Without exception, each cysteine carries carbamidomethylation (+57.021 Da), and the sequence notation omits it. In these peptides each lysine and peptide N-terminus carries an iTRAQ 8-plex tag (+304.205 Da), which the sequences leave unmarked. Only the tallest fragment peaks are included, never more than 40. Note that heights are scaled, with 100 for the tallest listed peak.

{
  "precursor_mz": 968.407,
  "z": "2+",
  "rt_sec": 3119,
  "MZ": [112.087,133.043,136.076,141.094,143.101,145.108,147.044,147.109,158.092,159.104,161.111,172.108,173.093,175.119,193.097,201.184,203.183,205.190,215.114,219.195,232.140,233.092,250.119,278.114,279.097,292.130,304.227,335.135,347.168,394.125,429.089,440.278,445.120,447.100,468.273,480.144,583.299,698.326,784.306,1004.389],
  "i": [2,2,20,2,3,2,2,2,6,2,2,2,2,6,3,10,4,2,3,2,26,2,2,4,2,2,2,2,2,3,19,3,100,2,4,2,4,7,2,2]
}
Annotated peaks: {"175.119": "y1", "232.140": "y2", "347.168": "y3", "784.306": "y6", "1004.389": "y8", "468.273": "b1", "583.299": "b2", "698.326": "b3", "158.092": "y1-NH3", "215.114": "y2-NH3", "440.278": "a1", "292.130": "int YAG", "335.135": "int GYN", "394.125": "int DDY", "112.087": "imm. R-NH3", "133.043": "imm. C(cam)", "136.076": "imm. Y"}
Sequence: YDDYAGYNYCDGR
How sure: 0.99
Modified residues: only the fixed ones; Explained intensity: 35%; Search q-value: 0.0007; From protein: Solute carrier family 41 member (Slc41a2, A0ABK0KXK2); Measured neutral mass: 1934.799 Da; Order taken from the database: Y4-A5, G6-Y7, N8-C10

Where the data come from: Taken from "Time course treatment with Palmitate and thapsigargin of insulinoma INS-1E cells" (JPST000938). Material from Rattus rattus was analysed. For digestion, trypsin was used. Instrument: LTQ Orbitrap Velos (fragmentation by HCD).